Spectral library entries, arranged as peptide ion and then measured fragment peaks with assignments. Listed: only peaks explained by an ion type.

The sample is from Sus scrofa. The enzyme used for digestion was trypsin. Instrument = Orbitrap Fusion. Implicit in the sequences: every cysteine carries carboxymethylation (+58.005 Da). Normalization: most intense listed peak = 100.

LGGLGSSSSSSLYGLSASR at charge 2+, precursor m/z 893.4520
[
171.113: 11 (b2);
175.119: 15 (y1);
200.140: 14 (a3);
201.124: 7 (internal-SL);
228.135: 63 (b3);
262.151: 13 (y2);
285.157: 15 (internal-GGLG);
313.225: 54 (a4);
333.190: 20 (y3);
341.220: 7 (b4);
370.247: 24 (a5);
398.241: 6 (b5);
420.223: 60 (y4);
467.261: 11 (b6-H2O);
533.305: 9 (y5);
590.328: 88 (y6);
753.393: 74 (y7);
866.476: 36 (y8);
884.949: 24 (precursor-NH3²⁺);
953.507: 51 (y9);
1040.542: 57 (y10);
1127.573: 79 (y11);
1196.608: 9 (y12-H2O);
1214.609: 72 (y12);
1301.640: 80 (y13);
1388.668: 48 (y14);
1445.696: 93 (y15);
1446.697: 100 (y15 M+1)
]
Assignment confidence: confident

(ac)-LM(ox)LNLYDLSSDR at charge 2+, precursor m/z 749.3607
[
136.076: 10 (imm Y);
173.129: 4 (internal-LS-CO);
175.119: 30 (y1);
200.140: 5 (internal-LN-CO);
201.124: 3 (internal-LS);
228.137: 16 (internal-LN);
275.143: 80 (a2);
303.139: 58 (b2);
341.222: 8 (internal-LNL);
377.179: 7 (y3);
416.223: 12 (b3);
464.212: 19 (y4);
530.267: 28 (b4);
577.298: 45 (y5);
643.350: 22 (b5);
692.327: 39 (y6);
855.389: 100 (y7);
968.472: 46 (y8);
1065.490: 15 (y9-NH3);
1082.517: 82 (y9);
1178.574: 10 (y10-NH3);
1195.601: 80 (y10)
]
Assignment confidence: fairly confident